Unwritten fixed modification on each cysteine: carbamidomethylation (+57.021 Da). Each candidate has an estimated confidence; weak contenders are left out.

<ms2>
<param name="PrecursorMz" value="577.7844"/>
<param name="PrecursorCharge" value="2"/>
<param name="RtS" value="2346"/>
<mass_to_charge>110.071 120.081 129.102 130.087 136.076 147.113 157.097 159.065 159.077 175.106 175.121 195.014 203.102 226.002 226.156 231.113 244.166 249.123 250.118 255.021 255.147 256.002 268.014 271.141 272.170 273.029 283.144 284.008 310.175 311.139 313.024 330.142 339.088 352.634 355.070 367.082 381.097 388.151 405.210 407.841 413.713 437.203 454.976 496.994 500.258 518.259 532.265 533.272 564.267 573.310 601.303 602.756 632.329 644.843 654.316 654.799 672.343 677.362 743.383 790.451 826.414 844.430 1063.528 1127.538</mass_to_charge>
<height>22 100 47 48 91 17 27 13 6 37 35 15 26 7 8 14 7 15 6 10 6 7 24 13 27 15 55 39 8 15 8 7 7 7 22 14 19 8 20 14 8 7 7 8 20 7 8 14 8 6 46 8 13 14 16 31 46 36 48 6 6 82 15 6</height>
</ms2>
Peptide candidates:
- FYTAATNNPR: near certain, 99%
Chemical formula: C51H75N15O16; Calculated monoisotopic mass: 1153.5516 Da; Precursor error: +2.3 ppm; Matched intensity: 44%; Bond coverage: 7 of 9; Measured neutral mass: 1153.554 Da; Residues the ladder does not order: F1-Y2
Assignments:
120.081	immonium F
136.076	immonium Y
844.430	y8
283.144	a2
743.383	y7
601.303	y5
672.343	y6
175.121	y1
272.170	y2
500.258	y4
311.139	b2
413.713	y8-H2O 2+
330.142	int(TNN)
826.414	y8-H2O
255.147	y2-NH3

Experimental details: This one is from Homo sapiens. Ion dissociation was performed by HCD.